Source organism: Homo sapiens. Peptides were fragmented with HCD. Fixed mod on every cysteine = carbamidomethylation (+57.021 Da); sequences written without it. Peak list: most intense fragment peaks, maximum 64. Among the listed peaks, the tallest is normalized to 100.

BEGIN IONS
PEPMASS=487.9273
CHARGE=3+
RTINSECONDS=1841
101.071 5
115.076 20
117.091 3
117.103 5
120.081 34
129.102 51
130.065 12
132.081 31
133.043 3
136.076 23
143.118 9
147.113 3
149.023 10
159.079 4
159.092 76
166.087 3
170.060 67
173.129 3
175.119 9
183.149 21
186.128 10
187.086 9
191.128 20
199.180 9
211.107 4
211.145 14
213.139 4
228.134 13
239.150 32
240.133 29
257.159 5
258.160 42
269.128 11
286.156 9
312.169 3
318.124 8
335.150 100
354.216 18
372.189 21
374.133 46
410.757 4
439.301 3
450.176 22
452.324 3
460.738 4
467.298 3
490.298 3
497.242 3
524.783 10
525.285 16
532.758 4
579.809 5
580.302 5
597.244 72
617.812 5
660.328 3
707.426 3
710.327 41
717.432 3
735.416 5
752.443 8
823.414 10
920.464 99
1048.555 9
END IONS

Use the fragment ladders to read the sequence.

Precursor record: m/z 487.9273 | charge 3+ | neutral mass 1460.760 Da.

The y ladder begins at 19.018 (water plus a proton) and is read from the C-terminus:
y1 175.119: +156.101 = R
y2 335.150: +160.031 = C(+57.02)
y3 450.176: +115.026 = D
y4 597.244: +147.068 = F
y5 710.327: +113.083 = L/I
y6 823.414: +113.087 = L/I
y7 920.464: +97.050 = P
y8 1048.555: +128.091 = K
Last y ion to MH+: 413.21 = a gap that this step does not resolve

b-ion series, N-terminus onward, starting at 1.007 (a proton):
b2 286.156: +285.149 = a gap, perhaps E + R, or V + W
b ion 752.443: +466.287 = a gap that this step does not resolve

Joining the ladders at b 286.156 and y 1048.555: 128.06 = Q

Together the steps give [285.149 Da]QKPLLFDCR, with each open stretch written as its mass. L stands for leucine or isoleucine, which have the same mass.

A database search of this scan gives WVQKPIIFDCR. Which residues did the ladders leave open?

- WV: calculated 285.148, observed 285.149
The whole peptide comes to 1460.760 Da, against 1460.760 measured.

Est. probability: 0.99
What each peak is:
y2 335.150
y7 920.464
imm(W) 159.092
y4 597.244
a2 258.160
y5 710.327
imm(F) 120.081
y3 450.176
int PI-CO 183.149
int QKP 354.216
b4-NH3 525.285
int PI 211.145
int VQ 228.134
y6 823.414
y8++ 524.783
y1 175.119
b2 286.156
y8 1048.555
b6 752.443
y2-NH3 318.124
b6-NH3 735.416
imm(Q) 101.071
y9-NH3++ 580.302
y9-H2O++ 579.809
int QK 257.159
y7++ 460.738
int QKPI 467.298
imm(C(cam)) 133.043
int KPII 452.324